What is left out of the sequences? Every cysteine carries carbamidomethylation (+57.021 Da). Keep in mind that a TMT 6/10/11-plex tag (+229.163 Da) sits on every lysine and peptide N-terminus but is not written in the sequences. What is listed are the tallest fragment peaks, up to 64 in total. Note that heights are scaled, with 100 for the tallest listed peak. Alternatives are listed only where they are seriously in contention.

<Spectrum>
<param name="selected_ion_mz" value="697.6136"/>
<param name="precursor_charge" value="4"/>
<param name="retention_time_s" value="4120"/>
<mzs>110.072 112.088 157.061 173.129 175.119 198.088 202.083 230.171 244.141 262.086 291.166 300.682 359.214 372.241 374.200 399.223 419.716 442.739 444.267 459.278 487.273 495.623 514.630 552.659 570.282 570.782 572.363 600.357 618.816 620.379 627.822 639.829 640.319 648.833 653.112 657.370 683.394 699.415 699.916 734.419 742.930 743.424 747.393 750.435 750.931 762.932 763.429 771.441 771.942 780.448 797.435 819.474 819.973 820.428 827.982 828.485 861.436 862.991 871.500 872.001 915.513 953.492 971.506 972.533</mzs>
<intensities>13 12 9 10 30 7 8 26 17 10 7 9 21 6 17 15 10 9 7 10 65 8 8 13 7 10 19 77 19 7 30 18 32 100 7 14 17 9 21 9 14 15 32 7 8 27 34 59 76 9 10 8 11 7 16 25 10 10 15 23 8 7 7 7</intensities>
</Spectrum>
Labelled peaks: 175.119 = y1+, 372.241 = y4++, 820.428 = y13++, 359.214 = b1+, 487.273 = b2+, 600.357 = b3+, 747.393 = b4+, 861.436 = b5+, 620.379 = y9-H3PO4++, 699.415 = y11-H3PO4++, 742.930 = y12-H3PO4++, 771.441 = y13-H3PO4++, 827.982 = y14-H3PO4++, 871.500 = y15-H3PO4++, 683.394 = b4-CH4SO+, 797.435 = b5-CH4SO+, 971.506 = b7-CH4SO+, 459.278 = a2+, 572.363 = a3+, 202.083 = GSG internal, 112.088 = immonium R-NH3, 230.171 = intact tag, 771.942 = y13-H3PO4++ iso1, 828.485 = y14-H3PO4++ iso1, 872.001 = y15-H3PO4++ iso1
Rank 1: EQLM[Oxidation]NSSLGSGTASLRS[Phospho]NPKR
Conf.: tentative
Other candidates: EQLM[Oxidation]NSSLGSGTAS[Phospho]LRSNPKR [tentative]
The peaks do not settle the modification site.
Protein: Disks large homolog 4 (Dlg4, Q62108)
Residues: 409-429
Taxon: Mus musculus
Neutral mass: 2786.425 Da

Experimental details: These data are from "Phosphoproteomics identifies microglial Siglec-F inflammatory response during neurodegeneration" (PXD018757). The sample was prepared from Mus musculus. Recorded for this sample: method: TMT labelled, phosphopeptide enrichment, LC-MS/MS. Proteins were digested with trypsin. Note that fragmentation was by HCD.